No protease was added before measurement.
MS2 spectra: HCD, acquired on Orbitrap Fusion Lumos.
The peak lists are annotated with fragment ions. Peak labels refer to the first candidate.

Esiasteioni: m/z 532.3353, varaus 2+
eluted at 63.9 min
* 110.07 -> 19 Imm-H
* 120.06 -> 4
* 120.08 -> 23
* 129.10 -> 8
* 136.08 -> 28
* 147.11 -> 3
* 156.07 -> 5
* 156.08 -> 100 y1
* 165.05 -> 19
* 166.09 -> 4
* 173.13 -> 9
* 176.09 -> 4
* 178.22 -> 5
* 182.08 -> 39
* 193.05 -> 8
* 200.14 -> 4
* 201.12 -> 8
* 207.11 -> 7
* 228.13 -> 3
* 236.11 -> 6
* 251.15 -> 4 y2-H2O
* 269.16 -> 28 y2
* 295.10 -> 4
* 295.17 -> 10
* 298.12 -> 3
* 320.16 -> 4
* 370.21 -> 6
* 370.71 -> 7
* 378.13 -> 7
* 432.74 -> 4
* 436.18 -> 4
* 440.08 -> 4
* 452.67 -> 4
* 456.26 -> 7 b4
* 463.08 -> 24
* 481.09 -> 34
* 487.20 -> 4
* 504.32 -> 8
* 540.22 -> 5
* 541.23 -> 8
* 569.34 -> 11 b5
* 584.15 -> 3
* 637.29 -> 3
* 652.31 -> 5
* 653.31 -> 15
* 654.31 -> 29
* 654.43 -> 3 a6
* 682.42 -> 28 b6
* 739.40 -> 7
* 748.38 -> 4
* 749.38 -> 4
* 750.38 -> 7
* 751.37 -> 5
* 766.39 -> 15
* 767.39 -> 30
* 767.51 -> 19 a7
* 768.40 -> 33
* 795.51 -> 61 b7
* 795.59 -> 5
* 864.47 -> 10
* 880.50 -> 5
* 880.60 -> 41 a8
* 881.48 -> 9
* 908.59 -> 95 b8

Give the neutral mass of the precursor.
1062.656 Da, from (m/z − 1.00728) × 2.

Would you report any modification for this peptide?
No modifications to list.

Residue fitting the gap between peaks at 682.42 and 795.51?
A difference of 113.09 is observed; it matches leucine or isoleucine (L/I), residue mass 113.08.

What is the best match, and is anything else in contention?
RVAELLLLH [98%]

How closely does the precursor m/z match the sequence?
The mass error is +1.0 ppm, as the calculated m/z is 532.3348.